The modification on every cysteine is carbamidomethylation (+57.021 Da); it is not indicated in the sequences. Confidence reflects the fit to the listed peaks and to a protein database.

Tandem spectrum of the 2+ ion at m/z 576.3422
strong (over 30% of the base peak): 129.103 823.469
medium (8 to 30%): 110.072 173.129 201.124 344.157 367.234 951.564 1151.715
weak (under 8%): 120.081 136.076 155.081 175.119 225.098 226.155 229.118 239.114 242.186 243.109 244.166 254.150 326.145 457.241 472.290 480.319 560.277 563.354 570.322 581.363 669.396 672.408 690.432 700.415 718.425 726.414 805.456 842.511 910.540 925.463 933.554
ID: SLKPGVLITHS
Reliability: 99%
Alternatives: none
Mods: none
Chemical formula: C52H90N14O15
Share of listed intensity explained: 53%
Bonds covered: 8 of 10
Protein match: Voltage-dependent anion-selective channel (25N14.5, Q586M2)
Residues: 260-270
Protein's organism: Trypanosoma brucei
Order taken from the database: S1-L2, H10-S11
Peak labels: 110.072 is H immonium | 155.081 is PG internal | 173.129 is a2 | 201.124 is b2 | 225.098 is y2-H2O | 226.155 is KP internal | 239.114 is TH internal | 242.186 is LK internal | 243.109 is y2 | 254.150 is PGV internal | 326.145 is y3-H2O | 344.157 is y3 | 367.234 is PGVL internal | 457.241 is y4 | 480.319 is PGVLI internal | 570.322 is y5 | 581.363 is PGVLIT internal | 669.396 is y6 | 726.414 is y7 | 805.456 is y8-H2O | 823.469 is y8 | 933.554 is y9-H2O | 951.564 is y9

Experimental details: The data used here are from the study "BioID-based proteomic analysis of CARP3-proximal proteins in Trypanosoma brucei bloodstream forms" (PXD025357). The material is from Trypanosoma brucei. Conditions of this sample: material: cells; time: bloodstream form. Enzyme used for proteolysis: trypsin. Source instrument: Q Exactive. These are deconvoluted peaks, so an ion of higher charge, the precursor included, can appear at its 1+ m/z.